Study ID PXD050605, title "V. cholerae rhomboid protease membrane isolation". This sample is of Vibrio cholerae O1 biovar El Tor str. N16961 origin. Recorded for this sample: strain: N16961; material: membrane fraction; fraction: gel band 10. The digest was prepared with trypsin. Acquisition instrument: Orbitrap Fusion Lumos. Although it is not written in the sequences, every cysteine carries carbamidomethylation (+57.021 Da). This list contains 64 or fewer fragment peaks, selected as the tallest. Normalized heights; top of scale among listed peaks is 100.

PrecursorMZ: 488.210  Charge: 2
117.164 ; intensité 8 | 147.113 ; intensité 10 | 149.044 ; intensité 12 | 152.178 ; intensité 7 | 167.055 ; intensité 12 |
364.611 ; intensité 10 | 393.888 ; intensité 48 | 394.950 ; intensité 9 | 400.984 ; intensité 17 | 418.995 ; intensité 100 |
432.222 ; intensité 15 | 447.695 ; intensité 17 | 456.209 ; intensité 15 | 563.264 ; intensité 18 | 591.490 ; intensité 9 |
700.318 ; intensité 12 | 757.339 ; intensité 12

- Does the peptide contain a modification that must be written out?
  Affirmative: oxidation on M1.

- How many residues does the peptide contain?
  Residues: 9.

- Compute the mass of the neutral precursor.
  Multiplying (m/z − 1.00728) by 2 gives a neutral mass of 974.405 Da.

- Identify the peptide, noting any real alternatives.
  1) M(+15.99)AGHMGAER, very strong

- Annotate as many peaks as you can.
  m/z 432.22: y(4)
m/z 563.26: y(5)
m/z 700.32: y(6)
m/z 757.34: y(7)
m/z 456.21: precursor-CH4SO^2+

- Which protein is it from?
  Large ribosomal subunit protein uL3 (rplC, Q9KNY4), residues 161 to 169.